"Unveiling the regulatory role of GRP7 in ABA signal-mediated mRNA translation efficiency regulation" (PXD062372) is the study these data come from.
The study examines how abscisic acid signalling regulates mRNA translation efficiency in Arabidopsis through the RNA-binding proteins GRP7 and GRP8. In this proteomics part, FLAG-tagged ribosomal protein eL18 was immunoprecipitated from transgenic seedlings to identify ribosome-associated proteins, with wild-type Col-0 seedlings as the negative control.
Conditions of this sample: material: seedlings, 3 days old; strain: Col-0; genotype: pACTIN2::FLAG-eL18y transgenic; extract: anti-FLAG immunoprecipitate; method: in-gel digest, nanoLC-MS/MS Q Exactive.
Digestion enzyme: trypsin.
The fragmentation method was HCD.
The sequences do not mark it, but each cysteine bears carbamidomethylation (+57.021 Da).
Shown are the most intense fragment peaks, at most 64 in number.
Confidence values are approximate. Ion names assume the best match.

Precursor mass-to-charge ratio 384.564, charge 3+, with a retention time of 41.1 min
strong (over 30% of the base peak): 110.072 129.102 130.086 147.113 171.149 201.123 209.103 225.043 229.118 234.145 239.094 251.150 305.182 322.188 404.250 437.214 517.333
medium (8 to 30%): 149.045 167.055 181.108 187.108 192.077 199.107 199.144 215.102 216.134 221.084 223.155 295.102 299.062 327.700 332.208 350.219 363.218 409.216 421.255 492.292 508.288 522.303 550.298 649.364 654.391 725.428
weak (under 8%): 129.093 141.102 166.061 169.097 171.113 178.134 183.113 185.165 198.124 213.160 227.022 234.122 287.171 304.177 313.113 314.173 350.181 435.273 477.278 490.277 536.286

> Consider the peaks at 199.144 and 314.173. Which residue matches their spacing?
Measured gap 115.029 versus residue mass 115.027: a match to aspartate (D).

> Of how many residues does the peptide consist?
It has 11 residues.

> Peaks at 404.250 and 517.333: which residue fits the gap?
The spacing of 113.083 matches leucine or isoleucine (L/I), whose residue mass is 113.084.

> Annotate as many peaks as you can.
110.072 (H immonium), 129.102 (y1-H2O), 130.086 (y1-NH3), 147.113 (y1), 171.149 (a2), 199.144 (b2), 216.134 (y2-H2O), 234.145 (y2), 287.171 (y3-H2O), 305.182 (y3), 314.173 (b3), 322.188 (LAH internal), 327.700 (y6^2), 350.219 (HLV internal), 363.218 (y7^2), 404.250 (y4), 421.255 (AHLV internal), 435.273 (LAHL internal), 437.214 (DLAH internal), 477.278 (y9^2), 517.333 (y5), 654.391 (y6), 725.428 (y7)

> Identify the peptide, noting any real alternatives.
1. VVDLAHLVASK (secure)

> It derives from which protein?
Glyceraldehyde-3-phosphate dehydrogenase GAPB, chloroplastic (GAPB, P25857), residues 407 to 417 (shared; other genes: 2).

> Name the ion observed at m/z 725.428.
It is y7 at m/z 725.428: the last 7 residues (AHLVASK), charge 1+.